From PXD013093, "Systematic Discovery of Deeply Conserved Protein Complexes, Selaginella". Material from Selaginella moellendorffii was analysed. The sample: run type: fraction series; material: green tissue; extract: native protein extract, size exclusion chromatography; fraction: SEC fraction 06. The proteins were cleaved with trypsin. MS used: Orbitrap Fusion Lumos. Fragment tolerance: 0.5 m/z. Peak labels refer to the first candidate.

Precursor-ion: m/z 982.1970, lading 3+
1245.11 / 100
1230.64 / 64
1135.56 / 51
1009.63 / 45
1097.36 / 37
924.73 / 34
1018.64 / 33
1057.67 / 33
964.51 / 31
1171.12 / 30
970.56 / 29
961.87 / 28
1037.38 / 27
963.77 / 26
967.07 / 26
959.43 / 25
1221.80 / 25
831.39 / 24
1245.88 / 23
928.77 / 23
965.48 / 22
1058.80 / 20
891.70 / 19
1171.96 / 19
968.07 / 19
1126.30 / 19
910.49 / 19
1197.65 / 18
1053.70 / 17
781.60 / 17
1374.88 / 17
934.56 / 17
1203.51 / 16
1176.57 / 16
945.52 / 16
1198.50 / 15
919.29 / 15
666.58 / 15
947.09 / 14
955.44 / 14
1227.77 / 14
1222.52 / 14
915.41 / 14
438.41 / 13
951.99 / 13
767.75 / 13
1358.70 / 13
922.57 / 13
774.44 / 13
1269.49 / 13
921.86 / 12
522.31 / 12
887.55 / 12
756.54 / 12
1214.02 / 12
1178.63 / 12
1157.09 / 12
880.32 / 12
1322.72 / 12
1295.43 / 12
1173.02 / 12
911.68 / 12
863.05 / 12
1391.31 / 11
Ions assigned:
438.41	y3 +YQK
781.60	y6 +ETL
910.49	y7 +E
1057.67	y8 +F
1135.56	y20²⁺
1171.12	y21²⁺ +A
1221.80	y22²⁺ +T
1295.43	y23²⁺ +F
831.39	b16²⁺
1197.65	b22²⁺
1245.11	b23-H2O²⁺
911.68	y7 isotope
Leading candidate: ELLFTAPGALQ(+0.98)YLSGVILFEETLYQK
P(correct): 35%
Other possibilities: ELLFTAPGALQYLSGVILFEETLYQK as its M+1 isotope [20%]
Either deamidation, or the instrument picked a heavier isotope.
Measured neutral mass: 2943.569 Da